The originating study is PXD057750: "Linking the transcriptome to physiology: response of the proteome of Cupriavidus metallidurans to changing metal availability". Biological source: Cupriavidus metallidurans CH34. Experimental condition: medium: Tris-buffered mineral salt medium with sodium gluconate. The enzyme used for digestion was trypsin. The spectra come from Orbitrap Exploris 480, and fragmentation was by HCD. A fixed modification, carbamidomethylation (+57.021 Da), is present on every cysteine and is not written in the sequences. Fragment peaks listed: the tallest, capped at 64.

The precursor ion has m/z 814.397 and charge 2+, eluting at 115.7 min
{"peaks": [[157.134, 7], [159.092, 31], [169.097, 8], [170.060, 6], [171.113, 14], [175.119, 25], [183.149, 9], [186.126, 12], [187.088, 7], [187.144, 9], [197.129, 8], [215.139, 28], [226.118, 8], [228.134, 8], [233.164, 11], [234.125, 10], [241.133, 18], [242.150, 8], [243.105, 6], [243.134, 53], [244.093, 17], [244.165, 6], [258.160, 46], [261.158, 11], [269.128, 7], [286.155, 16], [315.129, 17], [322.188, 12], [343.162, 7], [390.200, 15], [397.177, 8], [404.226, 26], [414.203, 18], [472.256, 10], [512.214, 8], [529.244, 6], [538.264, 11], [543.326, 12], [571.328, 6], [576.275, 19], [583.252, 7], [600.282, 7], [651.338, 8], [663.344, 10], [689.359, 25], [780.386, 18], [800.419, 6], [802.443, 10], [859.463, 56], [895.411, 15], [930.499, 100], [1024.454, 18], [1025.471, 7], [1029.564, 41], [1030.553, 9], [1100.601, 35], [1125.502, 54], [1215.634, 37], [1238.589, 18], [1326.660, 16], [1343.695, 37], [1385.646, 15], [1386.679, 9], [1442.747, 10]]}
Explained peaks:
y1+ 175.119
a2+ 215.139
b2+ 243.134
y2+ 322.188
b3+ 390.200
y4+ 538.264
y5+ 651.338
y6+ 780.386
y7+ 895.411
y8+ 1024.454
y9+ 1125.502
y10+ 1238.589
y11+ 1385.646
Best hit: LEFLTEDEISEFR
Conf.: 99%
Formula: C73H110N16O26; Monoisotopic mass: 1626.7777 Da; Share of listed intensity explained: 26%; Protein: Fe-S oxidoreductase FAD/FMN-containing dehydrogenase oxidoreductase protein (Rmet_0367, Q1LRH3); Taxon: Cupriavidus metallidurans; Order not fixed by the main ion series: L1-E2, S10-E11
Apparently also in the isolation window: WVQDAVAGLLGDTAGR (2+, m/z 814.92): b2+ 286.155, y4+ 404.226, y6+ 576.275, y7+ 689.359, y8+ 802.443, y9+ 859.463, y10+ 930.499, y11+ 1029.564, y12+ 1100.601, y13+ 1215.634, b13+ 1326.660, y14+ 1343.695, y15+ 1442.747